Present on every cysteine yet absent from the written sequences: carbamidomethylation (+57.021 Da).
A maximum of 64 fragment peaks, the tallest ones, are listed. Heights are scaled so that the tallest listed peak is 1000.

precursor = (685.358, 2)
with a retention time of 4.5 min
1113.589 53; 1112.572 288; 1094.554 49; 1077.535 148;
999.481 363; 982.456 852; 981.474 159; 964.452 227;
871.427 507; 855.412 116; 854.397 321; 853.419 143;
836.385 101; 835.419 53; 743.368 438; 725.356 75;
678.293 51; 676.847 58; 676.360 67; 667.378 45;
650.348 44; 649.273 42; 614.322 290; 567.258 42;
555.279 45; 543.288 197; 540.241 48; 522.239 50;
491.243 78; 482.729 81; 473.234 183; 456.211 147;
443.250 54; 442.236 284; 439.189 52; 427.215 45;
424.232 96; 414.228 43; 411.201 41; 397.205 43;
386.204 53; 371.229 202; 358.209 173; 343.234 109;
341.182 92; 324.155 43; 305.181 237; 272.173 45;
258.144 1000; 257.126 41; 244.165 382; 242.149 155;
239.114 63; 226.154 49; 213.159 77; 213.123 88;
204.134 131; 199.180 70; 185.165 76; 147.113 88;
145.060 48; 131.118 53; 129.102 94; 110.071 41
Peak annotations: 110.071 is immonium H, 129.102 is y1-H2O, 145.060 is b2, 147.113 is y1, 204.134 is y2, 239.114 is int TH, 242.149 is int LQ, 257.126 is int QQ, 258.144 is b3, 305.181 is y3, 343.234 is a4, 371.229 is b4, 411.201 is int ATHT, 424.232 is y4-H2O, 427.215 is y8-H2O++, 442.236 is y4, 491.243 is y9-H2O++, 543.288 is y5, 614.322 is y6, 676.360 is precursor-H2O++, 676.847 is precursor-NH3++, 725.356 is y7-H2O, 743.368 is y7, 853.419 is y8-H2O, 854.397 is y8-NH3, 871.427 is y8, 981.474 is y9-H2O, 982.456 is y9-NH3, 999.481 is y9, 1094.554 is y10-H2O, 1112.572 is y10
Interpretation: SGLLQQEATHTGK
Reliability: secure
Modifications: none
Theoretical neutral mass: 1368.6997 Da
Neutral mass: 1368.701 Da

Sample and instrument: Digestion protease: trypsin. Spectrometer: Orbitrap Fusion Lumos.